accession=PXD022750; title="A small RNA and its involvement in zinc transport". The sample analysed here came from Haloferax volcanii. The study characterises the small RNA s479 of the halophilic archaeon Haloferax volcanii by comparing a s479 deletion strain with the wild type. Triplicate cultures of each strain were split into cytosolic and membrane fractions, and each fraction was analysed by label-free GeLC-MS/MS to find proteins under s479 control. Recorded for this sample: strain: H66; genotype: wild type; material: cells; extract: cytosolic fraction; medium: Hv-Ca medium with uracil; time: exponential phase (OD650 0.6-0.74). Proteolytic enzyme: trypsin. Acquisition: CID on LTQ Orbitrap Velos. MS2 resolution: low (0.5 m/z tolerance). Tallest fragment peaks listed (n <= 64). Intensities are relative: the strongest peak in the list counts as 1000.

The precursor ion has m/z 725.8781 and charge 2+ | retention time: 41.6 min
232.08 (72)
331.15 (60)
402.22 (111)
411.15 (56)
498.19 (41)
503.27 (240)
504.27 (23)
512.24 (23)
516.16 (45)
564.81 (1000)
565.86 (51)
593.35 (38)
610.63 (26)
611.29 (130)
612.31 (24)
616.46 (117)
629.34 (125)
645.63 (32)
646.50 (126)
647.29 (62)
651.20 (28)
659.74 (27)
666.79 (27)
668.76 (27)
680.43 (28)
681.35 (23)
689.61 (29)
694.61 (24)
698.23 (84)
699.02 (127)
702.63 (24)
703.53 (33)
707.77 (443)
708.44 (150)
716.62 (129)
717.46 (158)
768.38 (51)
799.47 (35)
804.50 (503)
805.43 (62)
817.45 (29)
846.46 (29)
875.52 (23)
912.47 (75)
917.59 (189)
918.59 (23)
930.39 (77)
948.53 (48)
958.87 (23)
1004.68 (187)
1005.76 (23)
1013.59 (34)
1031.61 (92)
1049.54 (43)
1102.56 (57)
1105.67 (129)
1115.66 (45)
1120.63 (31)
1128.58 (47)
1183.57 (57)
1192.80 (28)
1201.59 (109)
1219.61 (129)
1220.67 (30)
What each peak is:
232.08 y2
331.15 y3
402.22 y4
503.27 y5
616.46 y6
717.46 y7
804.50 y8
917.59 y9
1004.68 y10
1105.67 y11
1192.80 y12
647.29 b8
948.53 b11
1049.54 b12
1120.63 b13
1219.61 b14
516.16 b7-H2O
629.34 b8-H2O
817.45 b10-H2O
930.39 b11-H2O
1031.61 b12-H2O
1102.56 b13-H2O
1201.59 b14-H2O
504.27 y5+i
805.43 y8+i
918.59 y9+i
1005.76 y10+i
1220.67 b14+i
Proposed peptide: GGSGSTSLSTLTAVGR
Estimated confidence: firm, 99%
Other candidates: none
Modifications: none
Chemical formula: C58H103N19O24
Calculated monoisotopic mass: 1449.7423 Da
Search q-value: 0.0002